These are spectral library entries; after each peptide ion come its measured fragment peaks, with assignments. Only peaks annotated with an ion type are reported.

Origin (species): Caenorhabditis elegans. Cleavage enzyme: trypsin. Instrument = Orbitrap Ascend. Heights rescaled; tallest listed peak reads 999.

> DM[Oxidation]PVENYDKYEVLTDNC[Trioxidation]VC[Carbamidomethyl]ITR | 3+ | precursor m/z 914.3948
136.076	28	Y immonium
175.119	175	y1
263.069	168	b2
276.167	508	y2
326.171	58	internal-PVE
389.250	216	y3
440.214	30	internal-PVEN
459.191	53	b4
549.281	999	y4
648.350	137	y5
700.787	100	b11 2+
718.305	45	internal-PVENYD
750.320	74	b12 2+
799.344	35	y6
806.863	31	b13 2+
865.338	36	b7
1028.409	39	y8
1129.460	120	y9
1224.541	27	y10-H2O
1240.063	70	y20 2+
1242.541	69	y10
1400.564	81	b11
1499.634	88	b12
1612.725	51	b13
Assignment confidence: 90%

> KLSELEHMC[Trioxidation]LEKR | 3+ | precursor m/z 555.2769
110.071	228	H immonium
175.119	726	y1
303.214	577	y2
419.229	138	b7 2+
432.257	404	y3
482.720	204	y7 2+
538.236	377	y8-H2O 2+
545.343	204	y4
547.241	127	y8 2+
549.272	209	prec-H2O 3+
549.602	826	prec-NH3 3+
603.784	183	y9 2+
696.335	333	y5
711.821	999	y11 2+
768.362	648	y12 2+
827.377	300	y6
Assignment confidence: 90%